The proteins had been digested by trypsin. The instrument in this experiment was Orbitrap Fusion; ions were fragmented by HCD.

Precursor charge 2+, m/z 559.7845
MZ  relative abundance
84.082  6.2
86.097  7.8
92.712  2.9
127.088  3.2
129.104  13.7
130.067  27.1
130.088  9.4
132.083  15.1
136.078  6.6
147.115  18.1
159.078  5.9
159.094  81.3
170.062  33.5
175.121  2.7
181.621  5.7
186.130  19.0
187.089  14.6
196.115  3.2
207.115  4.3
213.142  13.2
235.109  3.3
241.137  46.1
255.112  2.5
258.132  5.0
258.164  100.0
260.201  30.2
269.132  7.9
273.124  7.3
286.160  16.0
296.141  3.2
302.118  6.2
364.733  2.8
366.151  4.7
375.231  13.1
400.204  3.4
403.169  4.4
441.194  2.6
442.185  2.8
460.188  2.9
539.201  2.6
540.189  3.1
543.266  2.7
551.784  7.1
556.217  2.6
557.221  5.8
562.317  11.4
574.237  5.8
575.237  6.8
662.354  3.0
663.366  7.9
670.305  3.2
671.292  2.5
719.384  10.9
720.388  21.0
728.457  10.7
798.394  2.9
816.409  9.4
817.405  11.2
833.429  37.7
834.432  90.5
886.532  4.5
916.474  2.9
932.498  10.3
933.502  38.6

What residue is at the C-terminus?
K (lysine).

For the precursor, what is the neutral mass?
1117.554 Da, the result of (m/z minus 1.00728) times 2.

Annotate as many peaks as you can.
147.12 [y1 +K], 260.20 [y2 +L], 375.23 [y3 +D], 719.38 [y6 +GTW], 833.43 [y7 +N], 932.50 [y8 +V], 286.16 [b2 +WV], 400.20 [b3 +N], 129.10 [y1-H2O], 130.09 [y1-NH3], 816.41 [y7-NH3], 258.16 [a2], 255.11 [internal NGT-H2O], 273.12 [internal NGT], 403.17 [internal TWD], 460.19 [internal GTWD], 84.08 [immonium K-NH3], 86.10 [immonium L/I], 159.09 [immonium W]

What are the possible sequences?
WVNGTWDLK
Conf.: very strong, 99%

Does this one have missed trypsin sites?
None present.

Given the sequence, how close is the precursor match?
-1.1 ppm, based on a calculated m/z of 559.7851.

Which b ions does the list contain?
b2 and b3.